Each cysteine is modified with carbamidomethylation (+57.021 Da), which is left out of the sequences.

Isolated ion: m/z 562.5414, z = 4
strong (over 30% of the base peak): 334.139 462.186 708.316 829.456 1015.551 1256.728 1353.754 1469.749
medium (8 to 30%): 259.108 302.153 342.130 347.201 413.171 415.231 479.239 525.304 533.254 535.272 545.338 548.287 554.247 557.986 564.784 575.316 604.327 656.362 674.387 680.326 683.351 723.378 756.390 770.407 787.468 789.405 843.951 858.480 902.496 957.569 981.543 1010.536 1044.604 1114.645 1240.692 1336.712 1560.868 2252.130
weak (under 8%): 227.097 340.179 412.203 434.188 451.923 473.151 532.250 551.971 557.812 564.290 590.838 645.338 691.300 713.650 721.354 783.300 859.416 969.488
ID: MQMAVFADPEIGKPAITHYK [fairly high]
Elemental formula: C102H159N25O28S2
Backbone bonds with an ion: 8 of 19
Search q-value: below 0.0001
Precursor neutral mass: 2246.136 Da
Identified fragments: {"302.153": "MAV internal", "334.139": "FAD internal", "342.130": "DPE internal", "415.231": "y7 2+", "434.188": "a4", "451.923": "y12 3+", "462.186": "b4", "525.304": "PEIGK internal", "548.287": "y4", "680.326": "a6", "683.351": "PAITHY internal", "691.300": "b6-NH3", "708.316": "b6", "770.407": "y14 2+", "829.456": "y7", "843.951": "y15 2+", "957.569": "y8", "969.488": "b18 2+", "1336.712": "y12-NH3", "1353.754": "y12"}

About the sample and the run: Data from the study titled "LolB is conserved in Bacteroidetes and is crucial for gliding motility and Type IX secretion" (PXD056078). The sample is from Flavobacterium johnsoniae. The enzyme used for digestion was trypsin. The peptides were measured on timsTOF Pro.